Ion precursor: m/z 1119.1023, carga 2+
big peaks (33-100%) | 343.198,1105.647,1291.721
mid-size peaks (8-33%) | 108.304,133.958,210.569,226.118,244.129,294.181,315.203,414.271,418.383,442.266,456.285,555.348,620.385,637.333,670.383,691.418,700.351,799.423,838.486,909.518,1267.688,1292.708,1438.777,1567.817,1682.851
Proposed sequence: VSGVVLDEFGEPVAFANVLFK [99%]
Modified residues: none; Chemical formula: C106H161N23O30; Theoretical neutral mass: 2236.1780 Da; Precursor error: +5.4 ppm; Explained intensity: 81%; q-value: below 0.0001; Organism: Cellulophaga lytica; Stretches of unproven order: V1-G3, G10-E11, P12-V13, N17-L19, F20-K21
Identified fragments: y10+ at 1105.647 | y12+ at 1291.721 | b4+ at 343.198 | a4+ at 315.203 | y15+ at 1682.851 | b3+ at 244.129 | y13+ at 1438.777 | b8+ at 799.423 | y7+ at 838.486 | b5+ at 442.266 | y8+ at 909.518 | y14+ at 1567.817 | y5+ at 620.385 | a5+ at 414.271 | y6+ at 691.418 | b7+ at 670.383 | y2+ at 294.181 | b3-H2O+ at 226.118 | b6+ at 555.348

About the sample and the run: The study covers Cellulophaga lytica and Pseudosulfitobacter pseudonitzschiae. The sample: material: cells from agar colonies; medium: RMAR agar (1.2% agar). Digest: trypsin. Instrument: Orbitrap Exploris 480; fragmentation: HCD.